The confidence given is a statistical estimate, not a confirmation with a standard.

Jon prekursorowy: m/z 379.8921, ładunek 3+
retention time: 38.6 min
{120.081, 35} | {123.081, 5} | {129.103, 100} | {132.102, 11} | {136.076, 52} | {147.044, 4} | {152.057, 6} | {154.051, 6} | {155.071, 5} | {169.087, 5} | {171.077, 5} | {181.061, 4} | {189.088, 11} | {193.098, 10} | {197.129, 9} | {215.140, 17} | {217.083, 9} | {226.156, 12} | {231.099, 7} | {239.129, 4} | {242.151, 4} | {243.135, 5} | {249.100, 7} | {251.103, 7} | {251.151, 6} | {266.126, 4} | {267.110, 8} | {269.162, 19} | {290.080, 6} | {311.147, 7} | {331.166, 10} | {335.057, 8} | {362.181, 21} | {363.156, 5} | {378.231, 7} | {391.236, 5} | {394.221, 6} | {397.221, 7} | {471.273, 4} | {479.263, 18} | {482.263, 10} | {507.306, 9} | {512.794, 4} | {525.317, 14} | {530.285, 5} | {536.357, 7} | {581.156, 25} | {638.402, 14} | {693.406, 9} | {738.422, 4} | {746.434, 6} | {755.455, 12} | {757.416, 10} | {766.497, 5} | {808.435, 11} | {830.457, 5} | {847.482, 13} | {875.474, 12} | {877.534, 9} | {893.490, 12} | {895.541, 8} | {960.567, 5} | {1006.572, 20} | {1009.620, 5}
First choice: LEEKIKQHL (confident, 99%)
Mods: none
Chemical formula: C51H88N14O15
Calculated mass: 1136.6554 Da
Share of listed intensity explained: 22%
Cleavages seen: 8 of 8
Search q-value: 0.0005
Source protein: Thioredoxin-like protein 1 (TXNL1, O43396)
Location: 99-107
Taxon: Homo sapiens
Labelled peaks:
| m/z | ion |
|---|---|
| 132.102 | y1 |
| 269.162 | y2 |
| 397.221 | y3 |
| 525.317 | y4 |
| 638.402 | y5 |
| 766.497 | y6 |
| 895.541 | y7 |
| 512.794 | y8(2+) |
| 243.135 | b2 |
| 1006.572 | b8 |
| 251.151 | y2-H2O |
| 507.306 | y4-H2O |
| 877.534 | y7-H2O |
| 482.263 | b4-H2O |
| 215.140 | a2 |

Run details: The sample under study is from Homo sapiens. The sample: material: lung tumor tissue; clinical group: non-small cell lung carcinoma; extract: MHC class I immunoprecipitation (W6/32), eluted peptides. Keep in mind that nobody digested this sample with a protease before measuring it. Which instrument? orbitrap.